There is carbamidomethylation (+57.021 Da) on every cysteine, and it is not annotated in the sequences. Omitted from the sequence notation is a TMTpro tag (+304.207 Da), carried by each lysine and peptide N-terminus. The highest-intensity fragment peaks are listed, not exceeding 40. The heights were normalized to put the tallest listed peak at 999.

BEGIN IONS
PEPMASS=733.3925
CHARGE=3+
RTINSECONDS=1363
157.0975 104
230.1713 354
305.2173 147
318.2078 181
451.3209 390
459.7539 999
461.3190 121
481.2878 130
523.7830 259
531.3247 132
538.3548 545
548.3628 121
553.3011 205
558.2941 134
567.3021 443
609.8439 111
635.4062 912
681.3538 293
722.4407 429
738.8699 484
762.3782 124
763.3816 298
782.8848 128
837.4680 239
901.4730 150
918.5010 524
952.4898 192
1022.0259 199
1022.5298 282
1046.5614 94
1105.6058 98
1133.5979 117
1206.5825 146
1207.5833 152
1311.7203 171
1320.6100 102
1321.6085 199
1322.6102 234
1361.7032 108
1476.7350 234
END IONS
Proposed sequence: RSPSADQSLDDSPSK
Assignment confidence: confident, 99%
Other possibilities: nothing close
Modifications: only the fixed ones
Chemical formula: C79[13C]14H154N22[15N]4O34
Theoretical neutral mass: 2197.1472 Da
Error: +3.9 ppm
Bond coverage: 10 of 14
From protein: Potassium voltage-gated channel subfamily KQT member 2 (Kcnq2, Q9Z351)
Residues: 437-451
Precursor neutral mass: 2197.156 Da
Order not fixed by the main ion series: S2-D6
Annotated peaks:
305.2173 tag ion
318.2078 y3(2+)
451.3209 y1
459.7539 b6(2+)
461.3190 b1
523.7830 b7(2+)
531.3247 b2-NH3
538.3548 y2
558.2941 b8-H2O(2+)
567.3021 b8(2+)
635.4062 y3
681.3538 b10(2+)
722.4407 y4
738.8699 b11(2+)
837.4680 y5
901.4730 b6-NH3
918.5010 b6
952.4898 y6
1046.5614 b7
1133.5979 b8
1361.7032 b10
1476.7350 b11

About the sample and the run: Sampled organism(s): Mus musculus. Conditions of this sample: material: medial prefrontal cortex. The peptides come from proteins digested with trypsin. Instrument used: Orbitrap Fusion Lumos.